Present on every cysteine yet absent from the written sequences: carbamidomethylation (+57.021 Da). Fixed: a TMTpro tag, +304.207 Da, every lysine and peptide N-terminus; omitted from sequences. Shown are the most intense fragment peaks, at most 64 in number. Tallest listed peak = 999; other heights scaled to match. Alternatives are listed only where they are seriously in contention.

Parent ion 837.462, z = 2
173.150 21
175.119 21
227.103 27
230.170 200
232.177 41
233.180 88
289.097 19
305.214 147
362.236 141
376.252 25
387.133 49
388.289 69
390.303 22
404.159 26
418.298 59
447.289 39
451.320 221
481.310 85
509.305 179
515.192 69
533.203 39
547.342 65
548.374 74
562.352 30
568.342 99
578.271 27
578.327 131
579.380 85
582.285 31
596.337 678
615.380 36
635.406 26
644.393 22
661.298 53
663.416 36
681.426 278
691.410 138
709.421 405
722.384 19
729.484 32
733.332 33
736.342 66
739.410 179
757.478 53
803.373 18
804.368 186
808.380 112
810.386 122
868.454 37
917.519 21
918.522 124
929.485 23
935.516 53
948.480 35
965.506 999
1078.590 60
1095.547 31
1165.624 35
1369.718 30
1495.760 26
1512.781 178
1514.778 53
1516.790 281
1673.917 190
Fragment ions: 451.320 [y(1) +K]; 579.380 [y(2) +Q]; 739.410 [y(3) +C]; 868.454 [y(4) +E]; 965.506 [y(5) +P]; 1078.590 [y(6) +I]; 1165.624 [y(7) +S]; 362.236 [b(1) +G]; 509.305 [b(2) +F]; 596.337 [b(3) +S]; 709.421 [b(4) +I]; 935.516 [b(6) +PE]; 1095.547 [b(7) +C]; 562.352 [y(2)-NH3]; 722.384 [y(3)-NH3]; 948.480 [y(5)-NH3]; 578.327 [b(3)-H2O]; 691.410 [b(4)-H2O]; 481.310 [a(2)]; 568.342 [a(3)]; 681.426 [a(4)]; 1673.917 [precursor]; 227.103 [int(PE)]; 289.097 [int(CQ)]; 387.133 [int(PEC)]; 515.192 [int(PECQ)]; 305.214 [intact tag]
Best match: GFSIPECQK (prob. 0.99)
Mods: only the fixed ones | Calculated mass: 1672.9104 Da | Matched intensity: 65% | Species: Homo sapiens | Residues whose order the peaks leave open: none

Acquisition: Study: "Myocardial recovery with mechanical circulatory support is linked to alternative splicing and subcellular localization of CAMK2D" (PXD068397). The sample is from Homo sapiens. Proteins were cut into peptides with trypsin. The data come from Q Exactive HF-X. Multiply charged fragments may be listed at their singly charged m/z, since the data were charge-deconvoluted.